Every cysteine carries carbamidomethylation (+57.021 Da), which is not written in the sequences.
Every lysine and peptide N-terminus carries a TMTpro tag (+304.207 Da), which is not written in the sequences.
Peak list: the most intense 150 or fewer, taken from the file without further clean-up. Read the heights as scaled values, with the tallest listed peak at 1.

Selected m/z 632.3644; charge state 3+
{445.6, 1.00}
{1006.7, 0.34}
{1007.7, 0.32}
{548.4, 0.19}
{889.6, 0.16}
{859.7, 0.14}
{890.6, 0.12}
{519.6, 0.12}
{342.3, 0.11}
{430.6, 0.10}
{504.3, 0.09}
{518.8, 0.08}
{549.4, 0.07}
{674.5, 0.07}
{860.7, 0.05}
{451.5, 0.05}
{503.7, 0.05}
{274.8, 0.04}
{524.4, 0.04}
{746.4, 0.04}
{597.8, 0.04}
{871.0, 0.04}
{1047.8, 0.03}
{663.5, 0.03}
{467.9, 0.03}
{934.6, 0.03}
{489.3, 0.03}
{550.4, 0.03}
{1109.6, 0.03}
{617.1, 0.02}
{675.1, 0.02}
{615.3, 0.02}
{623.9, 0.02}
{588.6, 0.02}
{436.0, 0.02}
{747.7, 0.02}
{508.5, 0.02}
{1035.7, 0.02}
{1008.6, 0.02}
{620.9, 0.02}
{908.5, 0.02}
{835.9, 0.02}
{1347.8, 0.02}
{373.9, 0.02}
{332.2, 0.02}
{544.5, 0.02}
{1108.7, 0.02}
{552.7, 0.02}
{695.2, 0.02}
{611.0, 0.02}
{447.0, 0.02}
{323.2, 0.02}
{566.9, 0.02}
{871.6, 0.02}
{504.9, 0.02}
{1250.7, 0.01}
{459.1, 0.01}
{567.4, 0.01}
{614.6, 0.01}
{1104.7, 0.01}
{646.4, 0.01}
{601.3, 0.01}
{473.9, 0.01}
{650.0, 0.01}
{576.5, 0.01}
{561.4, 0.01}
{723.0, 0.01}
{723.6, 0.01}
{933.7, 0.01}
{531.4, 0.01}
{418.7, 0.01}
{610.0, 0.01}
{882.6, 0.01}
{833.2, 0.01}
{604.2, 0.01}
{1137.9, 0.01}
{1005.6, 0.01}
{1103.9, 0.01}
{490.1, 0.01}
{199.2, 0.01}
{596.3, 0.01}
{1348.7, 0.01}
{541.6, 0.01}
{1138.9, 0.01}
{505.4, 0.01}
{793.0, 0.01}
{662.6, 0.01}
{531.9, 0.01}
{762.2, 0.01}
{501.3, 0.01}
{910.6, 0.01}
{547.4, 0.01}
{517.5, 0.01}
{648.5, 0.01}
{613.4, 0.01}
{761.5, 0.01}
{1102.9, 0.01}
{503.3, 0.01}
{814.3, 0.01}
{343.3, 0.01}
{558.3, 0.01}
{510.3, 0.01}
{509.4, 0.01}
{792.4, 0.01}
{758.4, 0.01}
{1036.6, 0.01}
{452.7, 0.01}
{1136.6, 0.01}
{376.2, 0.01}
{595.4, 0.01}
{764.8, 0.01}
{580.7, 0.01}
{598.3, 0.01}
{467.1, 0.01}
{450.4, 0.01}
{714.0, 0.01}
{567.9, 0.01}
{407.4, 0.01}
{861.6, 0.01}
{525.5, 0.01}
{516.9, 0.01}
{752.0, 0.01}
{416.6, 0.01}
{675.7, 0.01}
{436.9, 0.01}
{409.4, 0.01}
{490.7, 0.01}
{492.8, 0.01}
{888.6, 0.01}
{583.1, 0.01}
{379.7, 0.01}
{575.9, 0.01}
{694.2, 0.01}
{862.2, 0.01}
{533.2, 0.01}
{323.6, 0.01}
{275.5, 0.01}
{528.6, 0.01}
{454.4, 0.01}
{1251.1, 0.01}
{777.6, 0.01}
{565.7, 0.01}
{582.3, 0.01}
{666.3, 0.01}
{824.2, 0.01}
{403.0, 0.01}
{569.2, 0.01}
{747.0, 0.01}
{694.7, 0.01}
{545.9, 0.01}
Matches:
#1 LVDNIFPEDPK | confident
Modifications: only the fixed ones
Chemical formula: C75[13C]14H141N15[15N]4O25
Calculated monoisotopic mass: 1894.0697 Da
Precursor mass error: +0.9 ppm
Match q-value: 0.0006
Protein: Protein EFR3 homolog A (Efr3a, Q8BG67)
Neutral mass: 1894.071 Da
Order taken from the database: L1-N4, P7-E8
Labelled peaks: y1 451.5 | y2 548.4 | y2(2+) 274.8 | y3 663.5 | y5 889.6 | y5(2+) 445.6 | y6(2+) 518.8 | b4 746.4 | b5 859.7 | b5(2+) 430.6 | b6 1006.7 | b6(2+) 504.3 | b8(2+) 617.1 | b9(2+) 674.5 | y2+i 549.4 | b5+i 860.7

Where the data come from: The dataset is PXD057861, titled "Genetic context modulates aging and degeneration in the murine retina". Sample from Mus musculus. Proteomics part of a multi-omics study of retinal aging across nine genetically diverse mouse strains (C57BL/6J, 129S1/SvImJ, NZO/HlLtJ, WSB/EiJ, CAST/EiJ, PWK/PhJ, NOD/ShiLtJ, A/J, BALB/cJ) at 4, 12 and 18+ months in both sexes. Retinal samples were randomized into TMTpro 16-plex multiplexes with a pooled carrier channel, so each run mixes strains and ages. Half retinas extracted in methanol:acetonitrile:water, protein pellets resolubilized, reduced, alkylated, trypsin digested, C18 cleaned, TMTpro 16-plex labelled with pooled carrier; nanoLC 180 min on Orbitrap Eclipse with FAIMS, SPS MS3 real-time search, positive mode. The sample: material: retina; mixed conditions: nine mouse strains at 4, 12 and 18 months, both sexes, plus pooled carrier channel. The digest was prepared with trypsin. Tandem mass spectra were obtained on Orbitrap Eclipse by means of CID fragmentation. Fragments were measured at unit resolution, so match them within 0.5 m/z.